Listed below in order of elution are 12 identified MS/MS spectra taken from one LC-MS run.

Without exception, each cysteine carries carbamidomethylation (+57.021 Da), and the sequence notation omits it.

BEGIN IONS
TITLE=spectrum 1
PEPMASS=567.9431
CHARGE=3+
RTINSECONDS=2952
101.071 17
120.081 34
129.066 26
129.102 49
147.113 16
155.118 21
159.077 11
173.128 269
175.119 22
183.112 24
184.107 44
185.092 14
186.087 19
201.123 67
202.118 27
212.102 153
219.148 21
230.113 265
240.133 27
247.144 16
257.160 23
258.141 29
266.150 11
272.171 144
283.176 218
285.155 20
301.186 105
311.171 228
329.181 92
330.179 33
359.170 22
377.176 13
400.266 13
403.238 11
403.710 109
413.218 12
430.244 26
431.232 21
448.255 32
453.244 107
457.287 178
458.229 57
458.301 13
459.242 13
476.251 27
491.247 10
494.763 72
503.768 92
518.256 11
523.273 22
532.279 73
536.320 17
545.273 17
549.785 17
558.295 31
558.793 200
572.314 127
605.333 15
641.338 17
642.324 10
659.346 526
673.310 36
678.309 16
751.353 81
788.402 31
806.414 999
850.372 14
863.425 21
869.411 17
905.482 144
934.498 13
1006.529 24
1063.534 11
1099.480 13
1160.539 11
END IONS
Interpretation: SIGVGQYQHDVDQQK, fairly high, 90%
Chemical formula: C72H112N22O26
Matched intensity: 13%
Neutral mass: 1700.807 Da
Fragment ions:
immonium Q 101.071
y1-H2O+ 129.102
y1+ 147.113
a2+ 173.128
b2-H2O+ 183.112
b2+ 201.123
y3++ 202.118
b3-H2O+ 240.133
y2-H2O+ 257.160
b3+ 258.141
y4+ 518.256
y11++ 673.310
y13++ 751.353
y7+ 869.411
y9+ 1160.539

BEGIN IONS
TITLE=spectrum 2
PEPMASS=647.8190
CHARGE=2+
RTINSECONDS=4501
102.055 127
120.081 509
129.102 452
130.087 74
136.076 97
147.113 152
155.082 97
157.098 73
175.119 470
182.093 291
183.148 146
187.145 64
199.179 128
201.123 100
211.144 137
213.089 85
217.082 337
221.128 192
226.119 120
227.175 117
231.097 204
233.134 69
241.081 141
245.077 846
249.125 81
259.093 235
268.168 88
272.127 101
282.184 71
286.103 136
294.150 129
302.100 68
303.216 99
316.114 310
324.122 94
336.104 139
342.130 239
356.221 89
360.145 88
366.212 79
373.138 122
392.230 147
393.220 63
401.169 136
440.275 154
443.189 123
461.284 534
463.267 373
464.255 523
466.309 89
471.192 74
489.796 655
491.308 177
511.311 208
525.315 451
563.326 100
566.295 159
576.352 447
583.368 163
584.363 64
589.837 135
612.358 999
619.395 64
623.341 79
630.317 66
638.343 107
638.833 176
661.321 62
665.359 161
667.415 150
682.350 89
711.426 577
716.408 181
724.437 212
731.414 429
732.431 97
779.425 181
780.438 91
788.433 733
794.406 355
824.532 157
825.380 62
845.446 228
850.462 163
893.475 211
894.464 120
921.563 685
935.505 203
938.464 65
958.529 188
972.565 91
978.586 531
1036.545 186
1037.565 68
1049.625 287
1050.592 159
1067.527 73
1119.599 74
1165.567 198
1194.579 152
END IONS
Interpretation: EETFGPAVGIM(ox)K, high, 99%
Chemical formula: C57H91N13O19S
Matched intensity: 25%
Neutral mass: 1293.623 Da
Fragment ions:
a1+ 102.055
immonium F 120.081
y1-H2O+ 129.102
y1-NH3+ 130.087
y1+ 147.113
internal-GPA 226.119
a2+ 231.097
b2-H2O+ 241.081
b2+ 259.093
internal-PAV 268.168
y2+ 294.150
b3-H2O+ 342.130
b3+ 360.145
y7++ 366.212
y4+ 464.255
y5+ 563.326
y7-CH4SO+ 667.415
y8-CH4SO+ 724.437
y7+ 731.414
y8+ 788.433
y9+ 935.505
y10+ 1036.545

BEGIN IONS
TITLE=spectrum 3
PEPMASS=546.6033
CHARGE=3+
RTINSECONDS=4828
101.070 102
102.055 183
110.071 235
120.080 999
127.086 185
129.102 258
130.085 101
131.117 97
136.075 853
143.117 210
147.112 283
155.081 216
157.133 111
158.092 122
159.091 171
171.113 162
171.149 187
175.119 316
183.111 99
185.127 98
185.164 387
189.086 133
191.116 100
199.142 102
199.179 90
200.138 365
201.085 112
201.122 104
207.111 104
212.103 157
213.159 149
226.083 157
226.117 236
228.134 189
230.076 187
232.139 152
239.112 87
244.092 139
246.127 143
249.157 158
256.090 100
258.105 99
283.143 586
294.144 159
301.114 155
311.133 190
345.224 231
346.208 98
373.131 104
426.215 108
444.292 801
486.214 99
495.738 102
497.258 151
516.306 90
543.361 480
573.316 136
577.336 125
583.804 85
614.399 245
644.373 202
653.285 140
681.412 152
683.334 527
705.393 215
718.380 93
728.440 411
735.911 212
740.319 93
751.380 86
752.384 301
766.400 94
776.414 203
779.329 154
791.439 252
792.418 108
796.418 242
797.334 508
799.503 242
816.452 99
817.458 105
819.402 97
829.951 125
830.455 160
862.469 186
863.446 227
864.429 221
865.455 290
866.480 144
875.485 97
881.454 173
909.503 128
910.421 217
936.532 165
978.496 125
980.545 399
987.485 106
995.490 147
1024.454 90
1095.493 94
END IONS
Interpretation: ENIDGEALIWAHNR, fairly high, 90%
Chemical formula: C71H108N22O23
Matched intensity: 15%
Neutral mass: 1636.788 Da
Fragment ions:
a1+ 102.055
immonium H 110.071
y1-NH3+ 158.092
immonium W 159.091
y1+ 175.119
b2-H2O+ 226.083
b2+ 244.092
y3+ 426.215
y4+ 497.258
y10++ 583.804
y5+ 683.334
y6+ 796.418
precursor++ 819.402
y7+ 909.503
y8+ 980.545
Probable co-eluting peptide: THGEDLSGLNAVVIGR (3+, m/z 546.63): y2+ 232.139, b2+ 239.112, y3+ 345.224, y4+ 444.292, y5+ 543.361, y6+ 614.399, b6+ 653.285, y7+ 728.440, b7+ 740.319, b8+ 797.334, b9+ 910.421

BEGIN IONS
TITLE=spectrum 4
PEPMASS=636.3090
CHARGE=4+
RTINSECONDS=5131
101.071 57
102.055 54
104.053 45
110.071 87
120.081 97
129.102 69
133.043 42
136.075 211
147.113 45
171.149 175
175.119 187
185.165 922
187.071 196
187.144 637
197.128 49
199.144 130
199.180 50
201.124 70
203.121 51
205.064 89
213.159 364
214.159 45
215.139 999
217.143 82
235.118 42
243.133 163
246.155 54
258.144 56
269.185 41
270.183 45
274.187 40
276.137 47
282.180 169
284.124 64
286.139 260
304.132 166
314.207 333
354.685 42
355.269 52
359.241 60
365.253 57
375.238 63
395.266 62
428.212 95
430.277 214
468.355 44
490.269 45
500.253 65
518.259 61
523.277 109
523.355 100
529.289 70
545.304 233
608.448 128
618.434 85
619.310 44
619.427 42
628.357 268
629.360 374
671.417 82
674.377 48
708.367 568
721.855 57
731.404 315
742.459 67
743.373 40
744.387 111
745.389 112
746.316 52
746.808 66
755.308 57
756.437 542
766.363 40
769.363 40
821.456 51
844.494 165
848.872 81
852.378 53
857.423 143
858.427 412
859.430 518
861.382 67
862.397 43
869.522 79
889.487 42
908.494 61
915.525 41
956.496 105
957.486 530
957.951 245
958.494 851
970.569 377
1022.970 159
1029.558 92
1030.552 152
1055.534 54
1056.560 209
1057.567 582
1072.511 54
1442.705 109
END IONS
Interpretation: IVGEVMGNYHPHGDQSIYDALAR, high, 99%
Chemical formula: C111H168N32O35S
Matched intensity: 25%
Neutral mass: 2541.207 Da
Fragment ions:
immonium Q 101.071
immonium E 102.055
immonium M 104.053
immonium H 110.071
immonium Y 136.075
y1+ 175.119
a2+ 185.165
b2+ 213.159
y2+ 246.155
b3+ 270.183
internal-VGE 286.139
y6++ 354.685
y3+ 359.241
y4+ 430.277
y5+ 545.304
y6+ 708.367
y13++ 721.855
b21+++ 766.363
y7+ 821.456
b16-H2O++ 852.378
b16++ 861.382
y8+ 908.494
y18++ 1022.970
y19++ 1072.511
y13+ 1442.705
Probable co-eluting peptide: TLVVNDPAWVR (2+, m/z 635.35): b2+ 215.139, y2+ 274.187, b3+ 314.207, y5+ 628.357, y7+ 857.423, y8+ 956.496

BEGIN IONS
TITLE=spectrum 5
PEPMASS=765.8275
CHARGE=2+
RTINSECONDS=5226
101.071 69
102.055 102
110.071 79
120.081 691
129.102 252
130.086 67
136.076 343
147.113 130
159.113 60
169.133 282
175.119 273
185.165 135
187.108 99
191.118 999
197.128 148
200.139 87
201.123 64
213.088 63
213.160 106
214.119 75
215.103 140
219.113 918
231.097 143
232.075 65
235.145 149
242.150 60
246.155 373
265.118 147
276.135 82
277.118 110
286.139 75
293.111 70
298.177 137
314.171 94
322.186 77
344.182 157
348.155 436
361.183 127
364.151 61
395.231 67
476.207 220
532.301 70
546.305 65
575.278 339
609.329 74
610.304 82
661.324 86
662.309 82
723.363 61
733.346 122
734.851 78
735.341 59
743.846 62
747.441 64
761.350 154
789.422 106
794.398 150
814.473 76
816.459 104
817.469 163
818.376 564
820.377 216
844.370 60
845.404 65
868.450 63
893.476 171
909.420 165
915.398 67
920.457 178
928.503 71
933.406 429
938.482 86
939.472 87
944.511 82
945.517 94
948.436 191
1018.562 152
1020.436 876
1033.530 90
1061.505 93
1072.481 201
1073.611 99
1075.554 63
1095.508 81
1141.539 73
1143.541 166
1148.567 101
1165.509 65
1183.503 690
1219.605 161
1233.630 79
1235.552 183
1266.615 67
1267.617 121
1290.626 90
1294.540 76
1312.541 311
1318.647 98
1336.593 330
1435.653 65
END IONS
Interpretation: AFEYSDGWVDDAR, high, 99%
Chemical formula: C68H91N17O24
Matched intensity: 51%
Neutral mass: 1529.640 Da
Fragment ions:
immonium E 102.055
immonium F 120.081
immonium Y 136.076
y1+ 175.119
internal-VD-CO 187.108
a2+ 191.118
internal-VD 215.103
b2+ 219.113
y2+ 246.155
internal-EY-CO 265.118
internal-FE 277.118
internal-EY 293.111
b3+ 348.155
y3+ 361.183
y4+ 476.207
y5+ 575.278
y6+ 761.350
y7+ 818.376
y8-H2O+ 915.398
y8+ 933.406
y9+ 1020.436
y10+ 1183.503
y11-H2O+ 1294.540
y11+ 1312.541

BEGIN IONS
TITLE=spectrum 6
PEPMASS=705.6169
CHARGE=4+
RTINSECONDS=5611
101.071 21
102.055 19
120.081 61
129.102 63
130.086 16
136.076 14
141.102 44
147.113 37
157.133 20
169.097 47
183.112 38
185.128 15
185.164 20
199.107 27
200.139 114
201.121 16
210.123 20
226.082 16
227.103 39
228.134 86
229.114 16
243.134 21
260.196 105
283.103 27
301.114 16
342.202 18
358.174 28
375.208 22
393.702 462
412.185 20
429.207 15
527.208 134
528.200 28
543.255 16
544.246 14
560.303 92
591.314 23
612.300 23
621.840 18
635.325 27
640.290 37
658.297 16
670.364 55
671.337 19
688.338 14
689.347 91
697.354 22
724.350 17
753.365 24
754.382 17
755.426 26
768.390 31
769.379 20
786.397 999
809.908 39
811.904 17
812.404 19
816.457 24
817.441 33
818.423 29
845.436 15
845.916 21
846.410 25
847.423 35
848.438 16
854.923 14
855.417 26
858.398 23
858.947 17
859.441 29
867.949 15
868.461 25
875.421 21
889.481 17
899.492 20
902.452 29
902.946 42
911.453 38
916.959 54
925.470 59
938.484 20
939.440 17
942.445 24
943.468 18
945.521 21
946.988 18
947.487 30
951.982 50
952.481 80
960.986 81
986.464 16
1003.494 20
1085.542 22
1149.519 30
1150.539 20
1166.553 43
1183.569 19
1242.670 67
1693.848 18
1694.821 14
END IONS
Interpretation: QVFADKGEQYKVELVDAIPEGQDLK, high, 99%
Chemical formula: C126H199N31O42
Matched intensity: 75%
Neutral mass: 2818.438 Da
Fragment ions:
a1+ 101.071
immonium E 102.055
immonium F 120.081
y1-H2O+ 129.102
y1-NH3+ 130.086
immonium Y 136.076
y1+ 147.113
internal-AI-CO 157.133
internal-AI 185.128
internal-PE-CO 199.107
a2+ 200.139
b2-H2O+ 210.123
internal-PE 227.103
b2+ 228.134
internal-EL 243.134
y2+ 260.196
internal-GQD 301.114
internal-VEL 342.202
b3-NH3+ 358.174
b3+ 375.208
y7++ 393.702
internal-PEGQ 412.185
b4-NH3+ 429.207
internal-PEGQD 527.208
b5-H2O+ 543.255
b5-NH3+ 544.246
y5+ 560.303
internal-PEGQDL 640.290
y6-H2O+ 671.337
y6+ 689.347
b12++ 697.354
b13-NH3++ 753.365
y7-H2O+ 768.390
y7-NH3+ 769.379
y7+ 786.397
b14-NH3++ 809.908
b14++ 818.423
a8+ 847.423
b8-NH3+ 858.398
b15-H2O++ 858.947
b15-NH3++ 859.441
b15++ 867.949
b8+ 875.421
y8+ 899.492
b16-NH3++ 916.959
b16++ 925.470
b17-H2O++ 951.982
b17-NH3++ 952.481
b17++ 960.986
b9-NH3+ 986.464
b9+ 1003.494
y10+ 1085.542
b10-NH3+ 1149.519
b10+ 1166.553

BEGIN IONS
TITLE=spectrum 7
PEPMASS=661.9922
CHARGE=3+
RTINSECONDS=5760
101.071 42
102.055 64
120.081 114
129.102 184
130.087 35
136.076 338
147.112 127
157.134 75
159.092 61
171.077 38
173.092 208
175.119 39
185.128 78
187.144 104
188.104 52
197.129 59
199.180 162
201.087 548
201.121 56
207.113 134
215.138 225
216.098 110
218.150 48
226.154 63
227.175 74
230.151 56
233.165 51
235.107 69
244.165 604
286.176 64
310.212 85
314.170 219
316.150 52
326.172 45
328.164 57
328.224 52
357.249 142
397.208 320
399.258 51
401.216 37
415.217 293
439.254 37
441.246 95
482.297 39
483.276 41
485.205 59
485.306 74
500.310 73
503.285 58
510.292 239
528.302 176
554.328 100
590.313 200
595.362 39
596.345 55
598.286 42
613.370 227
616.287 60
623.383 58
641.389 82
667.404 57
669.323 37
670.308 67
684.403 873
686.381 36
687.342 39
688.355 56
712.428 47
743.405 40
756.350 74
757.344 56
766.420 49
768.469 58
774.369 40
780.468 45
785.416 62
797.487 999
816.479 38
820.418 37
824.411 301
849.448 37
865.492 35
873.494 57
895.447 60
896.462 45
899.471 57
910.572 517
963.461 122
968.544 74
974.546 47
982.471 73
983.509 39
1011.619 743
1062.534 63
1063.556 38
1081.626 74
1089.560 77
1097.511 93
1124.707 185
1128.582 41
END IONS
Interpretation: NTESALASLDSAYASADVAK, high, 99%
Chemical formula: C83H134N22O34
Matched intensity: 21%
Neutral mass: 1982.955 Da
Fragment ions:
immonium E 102.055
y1-H2O+ 129.102
y1-NH3+ 130.087
immonium Y 136.076
y1+ 147.112
a2+ 188.104
y2-NH3+ 201.121
b2+ 216.098
y2+ 218.150
y4-NH3+ 415.217
b5-H2O+ 485.205
y5+ 503.285
y6+ 590.313
b6-H2O+ 598.286
b6+ 616.287
b7-H2O+ 669.323
b7-NH3+ 670.308
b7+ 687.342
b8-H2O+ 756.350
b8-NH3+ 757.344
b8+ 774.369
y17++ 820.418
y8+ 824.411
y9+ 895.447
y10+ 982.471
y11+ 1097.511
Probable co-eluting peptide: AEITLLAQQLPK (2+, m/z 662.89): b2+ 201.087, y2+ 244.165, b3+ 314.170, y3+ 357.249, y4+ 485.306, b5+ 528.302, y5+ 613.370, b6+ 641.389, y6+ 684.403, b7+ 712.428, y7+ 797.487, y8+ 910.572, b9+ 968.544, y9+ 1011.619, b10+ 1081.626, y10+ 1124.707

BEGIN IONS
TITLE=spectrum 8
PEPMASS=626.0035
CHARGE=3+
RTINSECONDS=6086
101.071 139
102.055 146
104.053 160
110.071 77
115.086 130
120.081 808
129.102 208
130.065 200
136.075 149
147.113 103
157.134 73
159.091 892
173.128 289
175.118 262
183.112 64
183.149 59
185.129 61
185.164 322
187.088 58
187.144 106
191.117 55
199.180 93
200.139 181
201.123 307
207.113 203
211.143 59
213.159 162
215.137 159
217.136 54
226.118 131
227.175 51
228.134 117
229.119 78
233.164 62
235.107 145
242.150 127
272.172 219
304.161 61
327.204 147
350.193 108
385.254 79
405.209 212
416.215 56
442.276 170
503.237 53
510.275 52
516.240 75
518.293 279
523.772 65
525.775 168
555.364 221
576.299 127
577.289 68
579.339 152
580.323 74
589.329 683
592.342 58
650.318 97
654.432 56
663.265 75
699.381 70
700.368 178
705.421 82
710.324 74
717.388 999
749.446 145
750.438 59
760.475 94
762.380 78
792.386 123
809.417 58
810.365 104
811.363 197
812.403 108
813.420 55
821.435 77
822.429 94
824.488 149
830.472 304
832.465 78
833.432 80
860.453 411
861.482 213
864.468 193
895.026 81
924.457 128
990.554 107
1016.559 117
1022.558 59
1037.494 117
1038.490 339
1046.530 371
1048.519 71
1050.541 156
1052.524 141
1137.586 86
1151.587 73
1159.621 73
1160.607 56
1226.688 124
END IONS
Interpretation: FSTGKEPLWIQAITER, high, 99%
Chemical formula: C86H134N22O25
Matched intensity: 47%
Neutral mass: 1874.989 Da
Fragment ions:
immonium Q 101.071
immonium E 102.055
immonium F 120.081
internal-AI-CO 157.134
immonium W 159.091
y1+ 175.118
internal-PL-CO 183.149
internal-AI 185.129
internal-IT-CO 187.144
a2+ 207.113
internal-PL 211.143
internal-IT 215.137
b2+ 235.107
internal-IQ 242.150
y2+ 304.161
y6-H2O++ 350.193
y3+ 405.209
internal-TGKE 416.215
y4+ 518.293
b9++ 523.772
y5+ 589.329
b6+ 650.318
y6-H2O+ 699.381
y6-NH3+ 700.368
y6+ 717.388
y7+ 830.472
b8+ 860.453
y8+ 1016.559
b9+ 1046.530
b10+ 1159.621
y10+ 1226.688

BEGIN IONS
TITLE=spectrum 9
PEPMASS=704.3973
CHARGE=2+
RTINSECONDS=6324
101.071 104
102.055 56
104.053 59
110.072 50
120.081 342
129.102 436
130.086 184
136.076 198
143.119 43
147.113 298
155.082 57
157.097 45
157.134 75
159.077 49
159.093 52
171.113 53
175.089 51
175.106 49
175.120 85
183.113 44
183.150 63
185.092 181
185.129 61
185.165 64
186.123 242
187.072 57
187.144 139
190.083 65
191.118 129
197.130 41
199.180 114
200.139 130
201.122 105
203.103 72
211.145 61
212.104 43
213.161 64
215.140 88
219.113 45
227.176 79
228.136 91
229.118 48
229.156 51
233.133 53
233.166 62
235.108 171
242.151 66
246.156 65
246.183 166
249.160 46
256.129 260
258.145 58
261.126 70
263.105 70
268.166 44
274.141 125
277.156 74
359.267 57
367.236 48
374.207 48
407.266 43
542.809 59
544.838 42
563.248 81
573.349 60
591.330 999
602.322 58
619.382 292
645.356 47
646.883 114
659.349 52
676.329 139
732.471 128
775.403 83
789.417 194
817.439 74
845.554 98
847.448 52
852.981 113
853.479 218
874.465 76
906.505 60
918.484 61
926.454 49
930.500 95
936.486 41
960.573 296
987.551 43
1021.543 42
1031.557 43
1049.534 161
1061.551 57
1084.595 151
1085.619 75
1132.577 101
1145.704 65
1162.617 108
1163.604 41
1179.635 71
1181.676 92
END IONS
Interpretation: DFGKDIIPYIVK, high, 99%
Chemical formula: C68H106N14O18
Matched intensity: 37%
Neutral mass: 1406.780 Da
Fragment ions:
immonium F 120.081
y1-H2O+ 129.102
y1-NH3+ 130.086
immonium Y 136.076
y1+ 147.113
y2-NH3+ 229.156
a2+ 235.108
y2+ 246.183
b2+ 263.105
y3+ 359.267
internal-IPY 374.207
y9++ 544.838
b5+ 563.248
y10++ 573.349
y5+ 619.382
y11++ 646.883
b6+ 676.329
y6+ 732.471
b7+ 789.417
y7+ 845.554
y8+ 960.573
a9+ 1021.543
b9+ 1049.534
y10+ 1145.704
b10+ 1162.617

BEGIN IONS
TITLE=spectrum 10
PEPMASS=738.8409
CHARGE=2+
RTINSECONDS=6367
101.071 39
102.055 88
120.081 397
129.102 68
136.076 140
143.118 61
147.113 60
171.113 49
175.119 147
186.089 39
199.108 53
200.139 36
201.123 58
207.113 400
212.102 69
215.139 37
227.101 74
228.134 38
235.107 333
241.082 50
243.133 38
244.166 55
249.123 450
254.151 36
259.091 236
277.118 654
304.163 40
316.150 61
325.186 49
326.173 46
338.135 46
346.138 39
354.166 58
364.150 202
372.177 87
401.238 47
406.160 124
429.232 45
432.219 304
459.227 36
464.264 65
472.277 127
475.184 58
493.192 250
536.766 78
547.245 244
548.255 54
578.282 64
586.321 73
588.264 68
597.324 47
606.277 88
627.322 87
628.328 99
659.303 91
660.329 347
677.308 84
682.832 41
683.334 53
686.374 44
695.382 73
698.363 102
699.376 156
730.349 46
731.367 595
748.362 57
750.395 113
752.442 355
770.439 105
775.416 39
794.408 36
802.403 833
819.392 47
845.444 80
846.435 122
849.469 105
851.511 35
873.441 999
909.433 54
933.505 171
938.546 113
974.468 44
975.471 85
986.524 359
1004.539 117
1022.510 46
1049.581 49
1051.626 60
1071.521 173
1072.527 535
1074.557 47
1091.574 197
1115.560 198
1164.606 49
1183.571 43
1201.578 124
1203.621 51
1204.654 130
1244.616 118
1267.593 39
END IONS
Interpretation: FEEPEFAYAFAR, high, 99%
Chemical formula: C71H93N15O20
Matched intensity: 18%
Neutral mass: 1475.667 Da
Fragment ions:
immonium E 102.055
immonium F 120.081
immonium Y 136.076
y1+ 175.119
a2+ 249.123
b2+ 277.118
b3+ 406.160
y4+ 464.264
y5+ 627.322
y6+ 698.363
y8+ 974.468
y9+ 1071.521

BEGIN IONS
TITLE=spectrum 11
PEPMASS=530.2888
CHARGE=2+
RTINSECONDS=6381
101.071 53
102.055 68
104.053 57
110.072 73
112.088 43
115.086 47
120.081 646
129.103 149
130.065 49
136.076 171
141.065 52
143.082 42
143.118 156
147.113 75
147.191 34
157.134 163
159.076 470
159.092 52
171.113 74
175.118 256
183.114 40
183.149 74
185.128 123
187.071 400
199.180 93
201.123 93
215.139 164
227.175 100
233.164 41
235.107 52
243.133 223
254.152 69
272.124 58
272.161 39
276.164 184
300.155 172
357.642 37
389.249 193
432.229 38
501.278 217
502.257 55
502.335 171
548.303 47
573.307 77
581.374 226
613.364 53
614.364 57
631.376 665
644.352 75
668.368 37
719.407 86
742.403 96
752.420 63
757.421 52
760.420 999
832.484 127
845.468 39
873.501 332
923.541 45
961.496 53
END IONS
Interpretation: DALEELLTR, high, 99%
Chemical formula: C45H78N12O17
Matched intensity: 59%
Neutral mass: 1058.563 Da
Fragment ions:
immonium E 102.055
immonium R-NH3 112.088
internal-AL-CO 157.134
a2+ 159.076
y1+ 175.118
internal-AL 185.128
b2+ 187.071
internal-LL-CO 199.180
internal-LT 215.139
internal-LL 227.175
internal-LE 243.133
a3+ 272.161
y2+ 276.164
b3+ 300.155
y3+ 389.249
y4+ 502.335
y5-H2O+ 613.364
y5+ 631.376
y6-H2O+ 742.403
y6+ 760.420
y7+ 873.501

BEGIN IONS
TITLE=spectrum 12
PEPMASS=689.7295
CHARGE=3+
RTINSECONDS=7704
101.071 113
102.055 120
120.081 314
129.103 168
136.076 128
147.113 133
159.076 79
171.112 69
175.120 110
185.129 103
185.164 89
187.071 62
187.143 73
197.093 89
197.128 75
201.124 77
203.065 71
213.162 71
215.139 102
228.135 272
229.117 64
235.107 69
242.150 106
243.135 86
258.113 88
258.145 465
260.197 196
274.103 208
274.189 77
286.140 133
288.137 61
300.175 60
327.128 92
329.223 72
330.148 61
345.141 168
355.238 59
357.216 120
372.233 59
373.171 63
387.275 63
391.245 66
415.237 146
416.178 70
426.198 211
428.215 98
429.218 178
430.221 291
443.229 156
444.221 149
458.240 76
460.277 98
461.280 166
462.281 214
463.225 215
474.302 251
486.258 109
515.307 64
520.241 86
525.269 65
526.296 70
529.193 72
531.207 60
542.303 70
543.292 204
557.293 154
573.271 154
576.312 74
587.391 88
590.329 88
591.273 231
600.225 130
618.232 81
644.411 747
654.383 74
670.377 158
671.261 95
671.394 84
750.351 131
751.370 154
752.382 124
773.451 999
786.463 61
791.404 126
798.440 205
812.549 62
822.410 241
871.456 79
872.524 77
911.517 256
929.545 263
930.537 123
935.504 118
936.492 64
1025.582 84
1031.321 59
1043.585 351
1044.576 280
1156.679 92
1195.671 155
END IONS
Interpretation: SGLVEALQLLNGVEGISIVR, high, 99%
Chemical formula: C91H159N25O29
Matched intensity: 37%
Neutral mass: 2066.167 Da
Fragment ions:
immonium Q 101.071
immonium E 102.055
y1+ 175.120
b3+ 258.145
y2+ 274.189
internal-GVE 286.140
internal-LQL 355.238
b4+ 357.216
y3+ 387.275
y4+ 474.302
b5+ 486.258
b6+ 557.293
y5+ 587.391
y6+ 644.411
b7+ 670.377
y7+ 773.451
b8+ 798.440
y8+ 872.524
b9+ 911.517
y9+ 929.545
y10-H2O+ 1025.582
y10+ 1043.585
y11+ 1156.679
b12+ 1195.671

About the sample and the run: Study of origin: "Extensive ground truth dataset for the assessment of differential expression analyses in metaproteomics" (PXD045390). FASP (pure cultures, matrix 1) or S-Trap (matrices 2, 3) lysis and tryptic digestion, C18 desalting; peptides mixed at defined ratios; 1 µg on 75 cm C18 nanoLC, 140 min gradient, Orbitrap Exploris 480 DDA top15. The proteins underwent trypsin digestion. Peptides were fragmented with HCD and the spectra were recorded on Orbitrap Exploris 480.